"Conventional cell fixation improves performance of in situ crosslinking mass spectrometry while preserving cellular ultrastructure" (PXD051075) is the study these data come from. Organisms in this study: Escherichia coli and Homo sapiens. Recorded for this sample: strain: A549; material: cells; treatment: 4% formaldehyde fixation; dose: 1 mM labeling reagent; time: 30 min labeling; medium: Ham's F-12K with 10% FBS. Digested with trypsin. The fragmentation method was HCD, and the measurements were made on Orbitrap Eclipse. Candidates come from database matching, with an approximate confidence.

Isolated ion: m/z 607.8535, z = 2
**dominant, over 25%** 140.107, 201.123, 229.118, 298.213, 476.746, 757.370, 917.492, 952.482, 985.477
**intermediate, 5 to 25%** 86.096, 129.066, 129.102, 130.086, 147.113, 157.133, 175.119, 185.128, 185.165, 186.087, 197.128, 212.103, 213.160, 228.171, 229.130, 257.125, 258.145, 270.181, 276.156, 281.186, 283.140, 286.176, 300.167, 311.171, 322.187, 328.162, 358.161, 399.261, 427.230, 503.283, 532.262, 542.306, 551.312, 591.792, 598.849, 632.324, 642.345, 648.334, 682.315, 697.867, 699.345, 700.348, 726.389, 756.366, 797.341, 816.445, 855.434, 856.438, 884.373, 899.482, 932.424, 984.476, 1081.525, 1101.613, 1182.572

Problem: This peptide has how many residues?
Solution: 9 amino acid residues.

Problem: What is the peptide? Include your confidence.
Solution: LK[Propionyl]TK[Propionyl]ENLEK - highly likely, 90%

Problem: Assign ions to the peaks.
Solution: {"917.492": "y7+", "298.213": "b2+", "551.312": "y8++", "129.102": "y1-H2O+", "816.445": "y6+", "86.096": "immonium L/I", "147.113": "y1+", "598.849": "precursor-H2O++", "632.324": "y5+", "503.283": "y4+", "542.306": "y8-H2O++", "276.156": "y2+", "1101.613": "y8+", "258.145": "y2-H2O+", "281.186": "b2-NH3+", "130.086": "y1-NH3+", "399.261": "b3+", "899.482": "y7-H2O+"}

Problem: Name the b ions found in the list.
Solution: b2 and b3.

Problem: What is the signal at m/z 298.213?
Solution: What appears at m/z 298.213 is b2+, namely the first 2 residues (LK), charge 1+.